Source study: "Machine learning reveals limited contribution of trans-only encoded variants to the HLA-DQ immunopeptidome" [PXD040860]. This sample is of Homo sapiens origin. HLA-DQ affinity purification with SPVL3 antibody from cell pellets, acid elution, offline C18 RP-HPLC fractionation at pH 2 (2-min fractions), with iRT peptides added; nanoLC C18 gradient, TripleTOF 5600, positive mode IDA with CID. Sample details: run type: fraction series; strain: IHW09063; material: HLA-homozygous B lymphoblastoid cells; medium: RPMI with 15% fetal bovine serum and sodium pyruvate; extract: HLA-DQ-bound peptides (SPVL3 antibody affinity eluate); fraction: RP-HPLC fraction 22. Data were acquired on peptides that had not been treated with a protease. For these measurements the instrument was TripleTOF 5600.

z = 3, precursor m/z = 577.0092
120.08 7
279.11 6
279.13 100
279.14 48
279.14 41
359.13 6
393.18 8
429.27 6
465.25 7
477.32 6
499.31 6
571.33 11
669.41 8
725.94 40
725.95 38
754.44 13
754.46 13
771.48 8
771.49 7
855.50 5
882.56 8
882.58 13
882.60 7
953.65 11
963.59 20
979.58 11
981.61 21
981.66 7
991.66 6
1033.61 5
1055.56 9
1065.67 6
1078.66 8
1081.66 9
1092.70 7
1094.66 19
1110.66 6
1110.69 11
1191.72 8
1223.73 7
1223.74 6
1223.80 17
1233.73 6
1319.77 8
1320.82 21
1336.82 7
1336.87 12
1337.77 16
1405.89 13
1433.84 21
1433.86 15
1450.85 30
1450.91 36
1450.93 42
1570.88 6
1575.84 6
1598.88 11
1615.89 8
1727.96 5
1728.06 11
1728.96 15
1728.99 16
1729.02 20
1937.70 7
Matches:
#1 ISALRVNKVIEINPY - 99%
PTMs: none
Calculated mass: 1727.9934 Da
Explained intensity: 36%
Organism: Homo sapiens
Peaks accounted for:
120.08 7 n/a
279.11 6 n/a
279.13 100 y2
279.14 48 n/a
279.14 41 n/a
359.13 6 n/a
393.18 8 y3
429.27 6 n/a
465.25 7 n/a
477.32 6 n/a
499.31 6 n/a
571.33 11 p-NH3+++
669.41 8 n/a
725.94 40 b13++
725.95 38 n/a
754.44 13 n/a
754.46 13 b7
771.48 8 n/a
771.49 7 n/a
855.50 5 n/a
882.56 8 b8
882.58 13 n/a
882.60 7 n/a
953.65 11 n/a
963.59 20 b9-H2O
979.58 11 n/a
981.61 21 b9
981.66 7 n/a
991.66 6 n/a
1033.61 5 n/a
1055.56 9 n/a
1065.67 6 n/a
1078.66 8 n/a
1081.66 9 n/a
1092.70 7 n/a
1094.66 19 b10
1110.66 6 n/a
1110.69 11 n/a
1191.72 8 n/a
1223.73 7 n/a
1223.74 6 b11
1223.80 17 n/a
1233.73 6 n/a
1319.77 8 b12-NH3
1320.82 21 n/a
1336.82 7 b12
1336.87 12 n/a
1337.77 16 n/a
1405.89 13 n/a
1433.84 21 n/a
1433.86 15 b13-NH3
1450.85 30 b13
1450.91 36 n/a
1450.93 42 n/a
1570.88 6 n/a
1575.84 6 n/a
1598.88 11 y14-NH3
1615.89 8 y14
1727.96 5 n/a
1728.06 11 n/a
1728.96 15 n/a
1728.99 16 p
1729.02 20 n/a
1937.70 7 n/a